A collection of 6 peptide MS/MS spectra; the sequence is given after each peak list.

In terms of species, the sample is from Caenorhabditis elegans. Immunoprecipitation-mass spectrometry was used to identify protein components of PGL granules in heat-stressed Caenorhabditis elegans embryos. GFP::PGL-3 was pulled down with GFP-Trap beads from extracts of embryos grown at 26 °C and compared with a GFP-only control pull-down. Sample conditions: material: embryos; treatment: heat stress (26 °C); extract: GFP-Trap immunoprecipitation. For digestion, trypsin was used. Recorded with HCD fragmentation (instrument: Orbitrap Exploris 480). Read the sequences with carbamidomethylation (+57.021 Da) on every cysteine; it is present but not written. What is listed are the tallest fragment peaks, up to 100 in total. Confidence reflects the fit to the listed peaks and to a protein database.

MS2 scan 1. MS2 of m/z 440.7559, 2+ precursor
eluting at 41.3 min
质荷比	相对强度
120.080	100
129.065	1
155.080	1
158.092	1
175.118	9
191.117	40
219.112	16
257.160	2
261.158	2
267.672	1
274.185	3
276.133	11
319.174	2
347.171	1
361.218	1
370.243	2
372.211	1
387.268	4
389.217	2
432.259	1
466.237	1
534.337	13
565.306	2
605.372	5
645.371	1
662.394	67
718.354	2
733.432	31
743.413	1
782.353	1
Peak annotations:
120.080: immonium F
129.065: int. AG
158.092: y1-NH3
175.118: y1
191.117: a2
219.112: b2
257.160: y2-NH3
261.158: int. FL
267.672: y4 2+
274.185: y2
276.133: b3
319.174: a4
347.171: b4
370.243: y3-NH3
387.268: y3
389.217: int. GAFL
534.337: y4
605.372: y5
645.371: y6-NH3
662.394: y6
733.432: y7
Best hit: FAGAFLVR
Posterior probability: 99%
Molecular formula: C43H65N11O9; Calculated monoisotopic mass: 879.4967 Da; Precursor mass error: +0.7 ppm; Backbone bonds with an ion: 7 of 7; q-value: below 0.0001; Observed mass: 879.497 Da

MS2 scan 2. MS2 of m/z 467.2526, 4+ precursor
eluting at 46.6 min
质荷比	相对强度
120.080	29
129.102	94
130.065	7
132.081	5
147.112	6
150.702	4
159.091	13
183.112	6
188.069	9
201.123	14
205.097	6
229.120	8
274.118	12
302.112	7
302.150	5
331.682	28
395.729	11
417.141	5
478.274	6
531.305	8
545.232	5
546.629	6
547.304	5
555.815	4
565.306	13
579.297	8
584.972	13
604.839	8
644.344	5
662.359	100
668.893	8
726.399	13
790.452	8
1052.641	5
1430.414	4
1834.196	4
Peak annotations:
120.080: immonium F
159.091: immonium W
201.123: a2
229.120: b2
274.118: int. DW-CO
302.112: int. DW
331.682: y6 2+
395.729: y7 2+
417.141: int. DWD
478.274: y4
531.305: y10 2+
545.232: int. DWDK
546.629: y14 3+
565.306: y5
584.972: y15 3+
604.839: y11 2+
644.344: y6-H2O
662.359: y6
668.893: y12 2+
726.399: y13 2+
790.452: y7
Best hit: IDWDKFTAVKPSFVGR
Posterior probability: 99%
Molecular formula: C88H132N22O23; Calculated monoisotopic mass: 1864.9836 Da; Precursor mass error: -1.2 ppm; Backbone bonds with an ion: 10 of 15; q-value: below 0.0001; Observed mass: 1864.981 Da

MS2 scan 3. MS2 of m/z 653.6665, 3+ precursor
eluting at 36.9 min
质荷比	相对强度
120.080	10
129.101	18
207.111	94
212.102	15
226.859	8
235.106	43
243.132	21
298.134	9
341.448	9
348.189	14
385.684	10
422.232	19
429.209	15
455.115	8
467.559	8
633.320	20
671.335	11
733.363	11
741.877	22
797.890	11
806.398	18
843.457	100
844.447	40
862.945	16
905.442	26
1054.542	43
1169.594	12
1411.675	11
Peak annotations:
120.080: immonium F
129.101: y1-H2O
207.111: a2
212.102: int. NP
235.106: b2
243.132: int. LE
348.189: b3
422.232: y8 2+
429.209: int. ADKN
633.320: y6
733.363: y14-NH3 2+
741.877: y14 2+
797.890: y15-NH3 2+
806.398: y15 2+
843.457: y8
862.945: y16 2+
905.442: b8
1054.542: y10
Best hit: SFLEADKNPNPIDNSGIK
Posterior probability: 90%
Molecular formula: C85H135N23O30; Calculated monoisotopic mass: 1957.9745 Da; Precursor mass error: +1.6 ppm; Backbone bonds with an ion: 6 of 17; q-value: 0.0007; Observed mass: 1957.978 Da

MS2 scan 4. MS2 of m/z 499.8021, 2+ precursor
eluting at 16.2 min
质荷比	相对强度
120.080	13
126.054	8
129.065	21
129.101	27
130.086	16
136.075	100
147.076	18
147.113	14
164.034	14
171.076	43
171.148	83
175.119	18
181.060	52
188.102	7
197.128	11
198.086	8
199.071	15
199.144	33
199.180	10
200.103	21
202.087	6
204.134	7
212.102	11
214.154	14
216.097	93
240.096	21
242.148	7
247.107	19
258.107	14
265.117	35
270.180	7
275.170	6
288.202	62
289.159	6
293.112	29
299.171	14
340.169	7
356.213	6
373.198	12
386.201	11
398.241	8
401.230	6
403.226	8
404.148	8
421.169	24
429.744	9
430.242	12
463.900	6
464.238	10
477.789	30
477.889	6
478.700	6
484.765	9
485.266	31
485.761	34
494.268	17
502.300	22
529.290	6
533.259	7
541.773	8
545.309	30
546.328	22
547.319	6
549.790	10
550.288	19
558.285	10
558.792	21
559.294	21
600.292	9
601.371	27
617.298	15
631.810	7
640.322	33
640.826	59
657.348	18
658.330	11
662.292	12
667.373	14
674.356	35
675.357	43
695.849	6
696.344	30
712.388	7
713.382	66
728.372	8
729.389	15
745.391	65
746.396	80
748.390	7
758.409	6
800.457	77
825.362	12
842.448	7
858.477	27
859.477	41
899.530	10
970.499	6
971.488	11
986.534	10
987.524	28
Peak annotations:
129.101: y1-H2O
130.086: y1-NH3
147.113: y1
171.148: a2
199.144: b2
270.180: b3
275.170: y2
386.201: y3-NH3
398.241: b4
403.226: y3
485.266: y4-NH3
502.300: y4
601.371: y5
712.388: y6-NH3
800.457: y7
899.530: y8
Best hit: VVAQVVQQK
Posterior probability: 99%
Molecular formula: C44H79N13O13; Calculated monoisotopic mass: 997.5920 Da; Precursor mass error: -2.4 ppm; Backbone bonds with an ion: 8 of 8; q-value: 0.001; Observed mass: 997.590 Da

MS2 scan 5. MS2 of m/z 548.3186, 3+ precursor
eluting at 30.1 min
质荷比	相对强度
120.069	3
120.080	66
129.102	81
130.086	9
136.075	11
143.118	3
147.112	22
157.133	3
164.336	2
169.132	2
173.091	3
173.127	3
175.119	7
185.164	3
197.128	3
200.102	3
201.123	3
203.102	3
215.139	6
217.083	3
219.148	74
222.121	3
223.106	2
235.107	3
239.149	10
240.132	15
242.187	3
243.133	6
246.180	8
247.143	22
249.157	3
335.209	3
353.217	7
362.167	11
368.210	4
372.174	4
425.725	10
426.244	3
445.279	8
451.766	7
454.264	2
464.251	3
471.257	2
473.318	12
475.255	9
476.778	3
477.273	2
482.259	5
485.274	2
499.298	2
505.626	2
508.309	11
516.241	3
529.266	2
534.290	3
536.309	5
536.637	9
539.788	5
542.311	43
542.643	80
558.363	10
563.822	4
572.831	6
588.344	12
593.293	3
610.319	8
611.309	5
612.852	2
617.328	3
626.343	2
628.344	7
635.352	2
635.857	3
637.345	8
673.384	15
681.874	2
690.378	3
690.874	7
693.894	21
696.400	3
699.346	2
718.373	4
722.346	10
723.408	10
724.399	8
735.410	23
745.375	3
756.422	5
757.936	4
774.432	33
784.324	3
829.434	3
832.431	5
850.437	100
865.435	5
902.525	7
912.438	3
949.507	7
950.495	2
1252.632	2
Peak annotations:
120.080: b2-H2O 2+
129.102: y1-H2O
130.086: y1-NH3
147.112: y1
200.102: int. AQ
215.139: int. LE-CO
217.083: int. TD
239.149: b2-H2O
240.132: b2-NH3
242.187: int. KL
243.133: int. LE
246.180: y2
353.217: b3-NH3
372.174: int. LEE
445.279: y4
451.766: y8 2+
476.778: b8-H2O 2+
477.273: b8-NH3 2+
482.259: b4-NH3
499.298: y9-H2O 2+
505.626: y13 3+
508.309: y9 2+
534.290: b9-H2O 2+
542.311: p-H2O 3+
542.643: p-NH3 3+
558.363: y5
563.822: y10-H2O 2+
572.831: y10 2+
610.319: b5-H2O
611.309: b5-NH3
626.343: b11-H2O 2+
628.344: y11-H2O 2+
635.352: b11 2+
635.857: b11 2+ isotope
637.345: y11 2+
673.384: y6
690.378: b12-H2O 2+
690.874: b12-NH3 2+
693.894: y12 2+
723.408: b6-H2O
756.422: y7-H2O
757.936: y13 2+
774.432: y7
902.525: y8
Best hit: QKLEELKTDLAQVK
Posterior probability: 99%
Molecular formula: C72H127N19O24; Calculated monoisotopic mass: 1641.9301 Da; Precursor mass error: +2.3 ppm; Backbone bonds with an ion: 13 of 13; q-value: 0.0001; Observed mass: 1641.934 Da

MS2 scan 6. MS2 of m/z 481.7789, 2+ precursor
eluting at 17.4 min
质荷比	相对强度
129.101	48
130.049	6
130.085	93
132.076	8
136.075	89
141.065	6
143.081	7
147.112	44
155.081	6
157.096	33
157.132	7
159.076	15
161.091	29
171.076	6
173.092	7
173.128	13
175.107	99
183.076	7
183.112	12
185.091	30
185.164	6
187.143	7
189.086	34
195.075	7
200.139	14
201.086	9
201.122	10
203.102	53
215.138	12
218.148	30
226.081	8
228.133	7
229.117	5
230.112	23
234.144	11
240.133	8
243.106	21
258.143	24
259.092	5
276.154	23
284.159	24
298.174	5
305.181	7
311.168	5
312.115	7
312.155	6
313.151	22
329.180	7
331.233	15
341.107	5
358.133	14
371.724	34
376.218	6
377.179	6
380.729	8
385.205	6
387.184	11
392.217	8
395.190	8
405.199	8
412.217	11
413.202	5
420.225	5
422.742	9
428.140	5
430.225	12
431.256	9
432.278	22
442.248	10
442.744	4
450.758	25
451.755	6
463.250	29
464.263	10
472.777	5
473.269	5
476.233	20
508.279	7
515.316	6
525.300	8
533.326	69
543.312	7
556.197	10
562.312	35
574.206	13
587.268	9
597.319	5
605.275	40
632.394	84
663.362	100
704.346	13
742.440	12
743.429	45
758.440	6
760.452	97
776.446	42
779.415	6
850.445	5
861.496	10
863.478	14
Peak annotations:
129.101: y1-H2O
130.085: y1-NH3
147.112: y1
175.107: a2
185.091: b2-H2O
187.143: int. TL-CO
200.139: y2-H2O
201.122: y2-NH3
203.102: b2
215.138: int. TL
218.148: y2
228.133: int. QV
230.112: int. TQ
311.168: int. TQV-H2O
313.151: b3-H2O
329.180: int. TQV
331.233: y3
371.724: y7-H2O 2+
380.729: y7 2+
412.217: b4-H2O
413.202: b4-NH3
422.742: y8-NH3 2+
430.225: b4
431.256: y8 2+
432.278: y4
472.777: p-H2O 2+
515.316: y5-H2O
533.326: y5
632.394: y6
742.440: y7-H2O
743.429: y7-NH3
760.452: y7
861.496: y8
Best hit: TTQVTTLAK
Posterior probability: 99%
Molecular formula: C41H75N11O15; Calculated monoisotopic mass: 961.5444 Da; Precursor mass error: -1.2 ppm; Backbone bonds with an ion: 8 of 8; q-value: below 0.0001; Observed mass: 961.543 Da